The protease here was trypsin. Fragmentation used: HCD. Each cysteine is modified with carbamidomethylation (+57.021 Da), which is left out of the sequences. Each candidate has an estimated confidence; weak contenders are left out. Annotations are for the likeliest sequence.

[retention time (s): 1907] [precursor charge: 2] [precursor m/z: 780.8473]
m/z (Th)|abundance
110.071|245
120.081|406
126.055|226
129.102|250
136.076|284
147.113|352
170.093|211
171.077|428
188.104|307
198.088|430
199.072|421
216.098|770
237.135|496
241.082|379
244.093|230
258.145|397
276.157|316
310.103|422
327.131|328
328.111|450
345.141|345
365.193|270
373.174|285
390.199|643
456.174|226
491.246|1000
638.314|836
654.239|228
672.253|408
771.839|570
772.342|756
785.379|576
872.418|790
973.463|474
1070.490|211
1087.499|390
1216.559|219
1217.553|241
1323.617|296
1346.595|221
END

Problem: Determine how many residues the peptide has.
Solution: The peptide is 13 residues long.

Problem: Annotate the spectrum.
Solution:
F immonium	120.081
y1-H2O	129.102
y1	147.113
a2	188.104
b2-H2O	198.088
b2-NH3	199.072
b2	216.098
internal-EN	244.093
y2-H2O	258.145
y2	276.157
b3-H2O	327.131
b3-NH3	328.111
b3	345.141
y3-NH3	373.174
y3	390.199
b4-H2O	456.174
y4	491.246
y5	638.314
b6-NH3	672.253
precursor-H2O²⁺	771.839
precursor-H2O²⁺+i	772.342
y6	785.379
y7	872.418
y8	973.463
y9	1087.499
y10	1216.559
y10+i	1217.553

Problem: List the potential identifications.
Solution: QSEENTSFFTNEK 0.99

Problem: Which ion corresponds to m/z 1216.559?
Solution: m/z 1216.559: y10, the last 10 residues (ENTSFFTNEK), charge 1+.

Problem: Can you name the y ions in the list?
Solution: y1, y2, y3, y4, y5, y6, y7, y8, y9 and y10.

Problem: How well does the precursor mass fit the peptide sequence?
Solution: Taking 780.8443 as the calculated m/z, the error equals +3.9 ppm.

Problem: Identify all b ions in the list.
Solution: b2 and b3.